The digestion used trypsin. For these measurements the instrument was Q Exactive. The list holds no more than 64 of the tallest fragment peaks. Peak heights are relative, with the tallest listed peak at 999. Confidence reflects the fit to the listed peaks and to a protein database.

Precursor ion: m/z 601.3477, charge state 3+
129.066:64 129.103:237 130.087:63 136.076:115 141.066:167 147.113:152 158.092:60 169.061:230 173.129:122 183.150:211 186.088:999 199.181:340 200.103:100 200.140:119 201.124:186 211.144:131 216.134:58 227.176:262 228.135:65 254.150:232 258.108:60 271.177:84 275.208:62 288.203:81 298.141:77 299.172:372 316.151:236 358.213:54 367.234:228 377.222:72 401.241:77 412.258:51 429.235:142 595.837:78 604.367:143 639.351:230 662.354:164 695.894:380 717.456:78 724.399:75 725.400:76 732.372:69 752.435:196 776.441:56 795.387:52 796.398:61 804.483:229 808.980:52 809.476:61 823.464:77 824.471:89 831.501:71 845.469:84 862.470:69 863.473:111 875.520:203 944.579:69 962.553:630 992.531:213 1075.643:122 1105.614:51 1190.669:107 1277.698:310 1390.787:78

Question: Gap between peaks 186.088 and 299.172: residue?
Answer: Taking the difference yields 113.084, in agreement with leucine or isoleucine (L/I), residue mass 113.084.

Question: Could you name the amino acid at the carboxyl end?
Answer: Lysine, K.

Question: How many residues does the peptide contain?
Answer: 17 residues in total.

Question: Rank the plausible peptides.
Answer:
* ANIILSDISASISELKK 99%

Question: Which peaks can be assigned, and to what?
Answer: 129.103 y1-H2O, 130.087 y1-NH3, 147.113 y1, 158.092 a2, 169.061 b2-NH3, 173.129 LS-CO internal, 186.088 b2, 199.181 II-CO internal, 200.140 NI-CO internal, 201.124 LS internal, 227.176 II internal, 228.135 NI internal, 271.177 a3, 275.208 y2, 298.141 LSD-H2O internal, 299.172 b3, 316.151 LSD internal, 412.258 b4, 429.235 ILSD internal, 595.837 y11^2+, 604.367 y5, 639.351 y12^2+, 695.894 y13^2+, 717.456 y6, 752.435 y14^2+, 804.483 y7, 808.980 y15^2+, 809.476 y15^2+ 13C, 823.464 b8-NH3, 875.520 y8, 962.553 y9, 1075.643 y10, 1190.669 y11, 1277.698 y12, 1390.787 y13
Apparently also in the isolation window: SKPSGPLGVLSIGIDMVK, charge 3, m/z 600.01; its peaks: 216.134 b2, 377.222 y3, 662.354 y6, 724.399 b8, 862.470 y8